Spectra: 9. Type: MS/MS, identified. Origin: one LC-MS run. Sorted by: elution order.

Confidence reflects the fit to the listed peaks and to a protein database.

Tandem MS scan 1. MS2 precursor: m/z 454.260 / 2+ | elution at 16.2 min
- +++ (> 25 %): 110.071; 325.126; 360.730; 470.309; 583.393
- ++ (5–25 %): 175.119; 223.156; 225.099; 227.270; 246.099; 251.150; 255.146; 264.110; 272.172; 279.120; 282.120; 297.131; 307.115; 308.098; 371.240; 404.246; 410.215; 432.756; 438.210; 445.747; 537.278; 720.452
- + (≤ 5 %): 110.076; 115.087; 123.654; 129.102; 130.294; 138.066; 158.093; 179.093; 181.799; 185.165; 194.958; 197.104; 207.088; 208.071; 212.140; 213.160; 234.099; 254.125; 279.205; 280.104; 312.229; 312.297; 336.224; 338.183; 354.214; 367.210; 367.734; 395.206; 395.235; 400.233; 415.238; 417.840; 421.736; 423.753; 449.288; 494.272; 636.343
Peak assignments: y1 = 175.119, y2 = 272.172, y3 = 371.240, y4 = 470.309, y5 = 583.393, y6 = 720.452, y6 2+ = 360.730, y7 2+ = 404.246, b3 = 325.126, b4 = 438.210, b5 = 537.278, b6 = 636.343, y1-NH3 = 158.093, y2-NH3 = 255.146, y3-NH3 = 354.214, b3-H2O = 307.115, a3 = 297.131, a4 = 410.215, prec-NH3 2+ = 445.747, int IV-CO = 185.165, int SH-CO = 197.104, int SH-H2O = 207.088, int IV = 213.160, int HI-CO = 223.156, int SH = 225.099, int HI = 251.150, int IVV = 312.229, int SHI = 338.183, int HIVV = 449.288, imm H = 110.071
Ranking:
1. [Carbamyl]-GSHIVVPR 0.90
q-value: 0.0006

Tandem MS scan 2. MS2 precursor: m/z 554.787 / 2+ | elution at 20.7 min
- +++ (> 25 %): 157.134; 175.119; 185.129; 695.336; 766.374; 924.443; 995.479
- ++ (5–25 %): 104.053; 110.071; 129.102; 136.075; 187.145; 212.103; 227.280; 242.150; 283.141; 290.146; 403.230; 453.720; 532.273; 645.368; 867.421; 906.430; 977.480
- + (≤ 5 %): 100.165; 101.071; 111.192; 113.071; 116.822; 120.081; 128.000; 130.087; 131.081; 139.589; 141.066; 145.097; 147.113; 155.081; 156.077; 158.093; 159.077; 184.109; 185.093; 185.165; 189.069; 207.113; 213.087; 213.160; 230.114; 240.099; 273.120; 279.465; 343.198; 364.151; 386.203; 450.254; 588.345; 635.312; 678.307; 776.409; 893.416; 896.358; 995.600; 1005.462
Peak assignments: y1 = 175.119, y2 = 290.146, y3 = 403.230, y4 = 532.273, y5 = 695.336, y6 = 766.374, y7 = 867.421, y8 = 924.443, y9 = 995.479, b2 = 185.129, b3 = 242.150, b4 = 343.198, y1-NH3 = 158.093, y2-NH3 = 273.120, y3-NH3 = 386.203, y5-NH3 = 678.307, y8-H2O = 906.430, y8-H2O 2+ = 453.720, a2 = 157.134, int GT-CO = 131.081, int GT-H2O = 141.066, int GT = 159.077, int AGT-H2O = 212.103, int AGT = 230.114, int AYE = 364.151, imm Y = 136.075
Ranking:
1. LAGTAYEIDR 0.99
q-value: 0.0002
Peptide ends: one end was not made by the enzyme

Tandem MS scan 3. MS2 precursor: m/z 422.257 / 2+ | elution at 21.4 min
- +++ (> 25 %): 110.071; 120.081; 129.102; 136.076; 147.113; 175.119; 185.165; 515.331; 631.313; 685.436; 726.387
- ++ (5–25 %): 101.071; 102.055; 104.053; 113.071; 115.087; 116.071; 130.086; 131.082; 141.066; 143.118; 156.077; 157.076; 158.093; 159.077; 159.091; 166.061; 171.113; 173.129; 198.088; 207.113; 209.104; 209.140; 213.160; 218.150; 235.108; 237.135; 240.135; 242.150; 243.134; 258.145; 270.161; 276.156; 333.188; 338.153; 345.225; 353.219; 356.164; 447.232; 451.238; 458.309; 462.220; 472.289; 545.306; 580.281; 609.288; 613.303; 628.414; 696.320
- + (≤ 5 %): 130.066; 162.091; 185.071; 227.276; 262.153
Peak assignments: y1 = 175.119, y3 = 345.225, y4 = 458.309, y5 = 515.331, y6 = 628.414, y7 = 685.436, b2 = 159.077, y1-NH3 = 158.093, b2-H2O = 141.066, b3-H2O = 198.088, a2 = 131.082, int GIA = 242.150
Ranking:
1. GTGLGIAVR 0.99
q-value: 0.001
Peptide ends: one end was not made by the enzyme

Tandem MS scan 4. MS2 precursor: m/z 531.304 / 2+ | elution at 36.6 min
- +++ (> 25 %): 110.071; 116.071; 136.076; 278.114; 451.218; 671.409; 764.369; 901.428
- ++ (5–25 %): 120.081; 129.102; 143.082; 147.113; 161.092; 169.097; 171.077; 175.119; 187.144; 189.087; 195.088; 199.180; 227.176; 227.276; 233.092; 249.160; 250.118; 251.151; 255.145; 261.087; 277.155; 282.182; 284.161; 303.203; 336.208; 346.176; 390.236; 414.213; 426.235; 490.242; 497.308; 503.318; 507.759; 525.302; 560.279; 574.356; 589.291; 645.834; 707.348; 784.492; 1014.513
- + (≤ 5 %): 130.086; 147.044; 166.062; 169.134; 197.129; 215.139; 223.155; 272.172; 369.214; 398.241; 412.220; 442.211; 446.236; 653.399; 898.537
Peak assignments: y1 = 147.113, y3 = 303.203, y4 = 390.236, y5 = 503.318, y6 = 574.356, y7 = 671.409, y7 2+ = 336.208, y8 = 784.492, y9 = 898.537, b2 = 278.114, y1-H2O = 129.102, y1-NH3 = 130.086, y7-H2O = 653.399, b2-NH3 = 261.087, a2 = 250.118, int IPA = 282.182, int PALS = 369.214, int PALSG = 426.235, int PALSGV = 525.302, imm Y = 136.076
Ranking:
1. YNIPALSGVK 0.99
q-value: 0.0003
Peptide ends: one end was not made by the enzyme

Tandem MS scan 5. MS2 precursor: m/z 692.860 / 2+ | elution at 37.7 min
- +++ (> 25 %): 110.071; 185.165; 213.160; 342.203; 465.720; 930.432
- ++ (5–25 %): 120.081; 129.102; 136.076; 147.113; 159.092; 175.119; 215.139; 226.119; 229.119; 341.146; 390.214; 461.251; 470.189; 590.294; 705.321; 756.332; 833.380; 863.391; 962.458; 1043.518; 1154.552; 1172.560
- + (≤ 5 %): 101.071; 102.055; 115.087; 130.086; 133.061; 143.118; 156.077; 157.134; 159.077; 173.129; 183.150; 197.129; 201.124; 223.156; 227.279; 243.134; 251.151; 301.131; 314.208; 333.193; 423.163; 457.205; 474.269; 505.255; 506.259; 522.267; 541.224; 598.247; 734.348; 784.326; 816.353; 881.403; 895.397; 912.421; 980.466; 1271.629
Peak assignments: y1 = 147.113, y2 = 333.193, y3 = 390.214, y4 = 461.251, y5 = 590.294, y6 = 705.321, y7 = 833.380, y8 = 930.432, y8 2+ = 465.720, y9 = 1043.518, y9 2+ = 522.267, y10 = 1172.560, y11 = 1271.629, b2 = 213.160, b3 = 342.203, y1-H2O = 129.102, y1-NH3 = 130.086, y7-NH3 = 816.353, y8-H2O = 912.421, y8-NH3 2+ = 457.205, y10-H2O = 1154.552, a2 = 185.165, a3 = 314.208, int VE-CO = 201.124, int EL-CO = 215.139, int PQ = 226.119, int VE = 229.119, int EL = 243.134, int PQD = 341.146, int PQDE = 470.189, int PQDEA = 541.224, int PQDEAG = 598.247, imm Q = 101.071, imm E = 102.055, imm W = 159.092
Ranking:
1. IVELPQDEAGWK 0.99
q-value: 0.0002
Peptide ends: one end was not made by the enzyme

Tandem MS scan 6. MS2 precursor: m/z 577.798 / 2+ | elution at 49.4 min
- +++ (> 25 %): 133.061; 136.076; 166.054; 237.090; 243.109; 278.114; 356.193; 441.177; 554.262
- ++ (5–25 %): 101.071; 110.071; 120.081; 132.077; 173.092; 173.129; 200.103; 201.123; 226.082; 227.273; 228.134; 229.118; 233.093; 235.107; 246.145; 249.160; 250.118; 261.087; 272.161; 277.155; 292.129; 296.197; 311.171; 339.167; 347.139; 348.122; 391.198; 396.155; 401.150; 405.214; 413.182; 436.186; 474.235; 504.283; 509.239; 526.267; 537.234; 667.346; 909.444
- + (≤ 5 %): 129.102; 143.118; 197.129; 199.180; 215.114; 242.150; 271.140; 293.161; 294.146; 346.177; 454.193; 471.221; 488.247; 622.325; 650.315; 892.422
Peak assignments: y1 = 133.061, y2 = 246.145, y4 = 488.247, b2 = 278.114, b3 = 441.177, b4 = 554.262, b5 = 667.346, b7 = 909.444, y2-H2O = 228.134, y2-NH3 = 229.118, y3-H2O = 356.193, y4-NH3 = 471.221, b2-NH3 = 261.087, b4-NH3 = 537.234, b5-NH3 = 650.315, b7-NH3 = 892.422, a2 = 250.118, a3 = 413.182, a4 = 526.267, int NQ-CO = 215.114, int QL = 242.150, int NQ = 243.109, int YL-CO = 249.160, int YL = 277.155, int NYL = 391.198, int NYLI = 504.283, imm Q = 101.071, imm Y = 136.076
Ranking:
1. YNYLINQLN 0.99
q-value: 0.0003
Peptide ends: one end was not made by the enzyme

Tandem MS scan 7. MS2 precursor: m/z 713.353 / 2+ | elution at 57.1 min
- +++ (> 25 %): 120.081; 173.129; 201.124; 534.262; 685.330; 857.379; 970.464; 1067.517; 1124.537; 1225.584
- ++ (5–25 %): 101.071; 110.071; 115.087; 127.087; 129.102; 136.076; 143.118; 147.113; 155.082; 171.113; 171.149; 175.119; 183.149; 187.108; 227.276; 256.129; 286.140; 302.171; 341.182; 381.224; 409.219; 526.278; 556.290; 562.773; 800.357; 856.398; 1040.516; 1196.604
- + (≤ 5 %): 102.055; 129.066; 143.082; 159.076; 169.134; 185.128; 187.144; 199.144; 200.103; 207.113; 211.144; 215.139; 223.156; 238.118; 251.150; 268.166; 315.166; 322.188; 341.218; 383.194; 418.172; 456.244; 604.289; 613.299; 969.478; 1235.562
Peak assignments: y1 = 175.119, y2 = 322.188, y3 = 409.219, y4 = 556.290, y5 = 685.330, y6 = 800.357, y7 = 857.379, y8 = 970.464, y9 = 1067.517, y9 2+ = 534.262, y10 = 1124.537, y10 2+ = 562.773, y11 = 1225.584, y11 2+ = 613.299, b2 = 201.124, b3 = 302.171, b5 = 456.244, y11-H2O 2+ = 604.289, b4-H2O = 341.182, a2 = 173.129, int GP-CO = 127.087, int LG-CO = 143.118, int GP = 155.082, int TG = 159.076, int LG = 171.113, int PL-CO = 183.149, int LT-CO = 187.144, int PL = 211.144, int LT = 215.139, int TGP-H2O = 238.118, int TGP = 256.129, int GPL = 268.166, int LGD = 286.140, int PLGD = 383.194, imm E = 102.055, imm F = 120.081
Ranking:
1. SLTGPLGDEFSFR 0.99
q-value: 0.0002
Peptide ends: one end was not made by the enzyme

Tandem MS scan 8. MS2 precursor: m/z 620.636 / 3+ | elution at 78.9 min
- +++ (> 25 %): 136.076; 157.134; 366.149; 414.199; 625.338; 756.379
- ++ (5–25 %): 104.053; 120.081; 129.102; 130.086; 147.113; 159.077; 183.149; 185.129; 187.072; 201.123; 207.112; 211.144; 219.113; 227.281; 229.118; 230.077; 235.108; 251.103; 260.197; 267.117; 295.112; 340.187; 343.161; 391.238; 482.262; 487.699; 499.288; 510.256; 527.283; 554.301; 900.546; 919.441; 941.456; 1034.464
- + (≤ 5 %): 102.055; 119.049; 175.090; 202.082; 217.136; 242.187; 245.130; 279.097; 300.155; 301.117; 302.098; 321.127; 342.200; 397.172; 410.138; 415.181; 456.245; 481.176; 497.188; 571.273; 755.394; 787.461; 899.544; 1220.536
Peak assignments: y1 = 147.113, y2 = 260.197, y3 = 391.238, y4 = 554.301, y5 = 625.338, y6 = 756.379, y7 = 919.441, y8 = 1034.464, y10 = 1220.536, b2 = 185.129, b4 = 414.199, b5 = 527.283, b7 = 755.394, b9 = 941.456, y1-H2O = 129.102, y1-NH3 = 130.086, y2-H2O = 242.187, b4-NH3 = 397.172, b5-NH3 = 510.256, a2 = 157.134, a5 = 499.288, int DA-CO = 159.077, int DA = 187.072, int DL-CO = 201.123, int ND-CO = 202.082, int AY-CO = 207.112, int ML-CO = 217.136, int DL = 229.118, int ND = 230.077, int AY = 235.108, int ML = 245.130, int DY-CO = 251.103, int YM-CO = 267.117, int DY = 279.097, int YM = 295.112, int LDA = 300.155, int DAD = 302.098, int DLL = 342.200, int IND = 343.161, int YMA = 366.149, int DYM = 410.138, int LDAD = 415.181, int INDL = 456.245, int ADYM = 481.176, int MAYM = 497.188, imm M = 104.053, imm Y = 136.076
Ranking:
1. AINDLLDADYMAYMLK 0.98
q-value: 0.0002
Peptide ends: one end was not made by the enzyme

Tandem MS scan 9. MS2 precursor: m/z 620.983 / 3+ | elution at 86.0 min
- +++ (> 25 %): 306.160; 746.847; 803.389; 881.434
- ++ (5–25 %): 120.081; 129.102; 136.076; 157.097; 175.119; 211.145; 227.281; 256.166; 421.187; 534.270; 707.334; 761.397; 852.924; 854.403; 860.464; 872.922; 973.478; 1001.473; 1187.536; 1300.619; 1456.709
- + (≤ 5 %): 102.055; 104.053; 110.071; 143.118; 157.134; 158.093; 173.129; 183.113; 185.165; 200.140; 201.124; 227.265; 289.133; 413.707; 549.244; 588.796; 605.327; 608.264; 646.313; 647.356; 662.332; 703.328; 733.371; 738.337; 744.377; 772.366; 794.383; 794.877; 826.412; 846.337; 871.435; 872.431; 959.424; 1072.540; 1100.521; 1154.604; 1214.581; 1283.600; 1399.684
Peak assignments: y1 = 175.119, y2 = 306.160, y3 = 421.187, y4 = 534.270, y5 = 647.356, y6 = 761.397, y7 = 860.464, y9 = 1154.604, y10 2+ = 646.313, y11 2+ = 703.328, y12 2+ = 746.847, y13 2+ = 803.389, y14 2+ = 852.924, y15 2+ = 881.434, b2 = 157.097, b3 = 256.166, b7 = 707.334, b8 = 854.403, b9 = 1001.473, b11 = 1214.581, y1-NH3 = 158.093, y2-NH3 = 289.133, y6-NH3 = 744.377, y12-NH3 2+ = 738.337, y13-H2O 2+ = 794.383, y13-NH3 2+ = 794.877, y15-H2O 2+ = 872.431, y15-NH3 2+ = 872.922, a2 = 129.102, a8 = 826.412, a9 = 973.478, int LS-CO = 173.129, int LS-H2O = 183.113, int LS = 201.124, imm M = 104.053, imm F = 120.081
Ranking:
1. VGVLSNDFFVNLLDMR with a sodium ion in place of a proton (+21.982 Da); the site is not settled 0.90

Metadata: The digest was prepared with trypsin. Fragmentation: HCD.